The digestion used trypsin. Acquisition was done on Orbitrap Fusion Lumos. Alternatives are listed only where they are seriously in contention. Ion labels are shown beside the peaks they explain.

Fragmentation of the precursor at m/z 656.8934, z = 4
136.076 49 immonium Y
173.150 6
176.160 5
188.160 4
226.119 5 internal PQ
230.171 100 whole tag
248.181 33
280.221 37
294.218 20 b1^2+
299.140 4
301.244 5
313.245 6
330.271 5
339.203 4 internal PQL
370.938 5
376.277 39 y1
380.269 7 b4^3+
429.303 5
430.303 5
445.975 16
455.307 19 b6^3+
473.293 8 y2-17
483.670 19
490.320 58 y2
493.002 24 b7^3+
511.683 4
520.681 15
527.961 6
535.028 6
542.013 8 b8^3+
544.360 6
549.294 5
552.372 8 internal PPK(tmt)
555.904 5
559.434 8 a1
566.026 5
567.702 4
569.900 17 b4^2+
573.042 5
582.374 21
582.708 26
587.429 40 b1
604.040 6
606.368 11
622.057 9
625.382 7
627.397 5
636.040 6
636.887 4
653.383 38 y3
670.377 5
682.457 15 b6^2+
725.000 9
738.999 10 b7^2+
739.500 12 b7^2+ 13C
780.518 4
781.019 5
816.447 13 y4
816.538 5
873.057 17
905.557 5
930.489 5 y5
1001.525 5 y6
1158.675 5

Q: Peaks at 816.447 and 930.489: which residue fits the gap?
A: The step is 114.042; asparagine (N) has residue mass 114.043 and matches it.

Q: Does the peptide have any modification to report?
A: Yes; a TMT 6/10/11-plex tag on the N-terminus, a TMT 6/10/11-plex tag on K1, a TMT 6/10/11-plex tag on K4, oxidation on M8 and a TMT 6/10/11-plex tag on K14.

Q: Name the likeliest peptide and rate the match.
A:
- (tmt)-K(tmt)PPK(tmt)PQLM(ox)ANYYNK(tmt)	0.99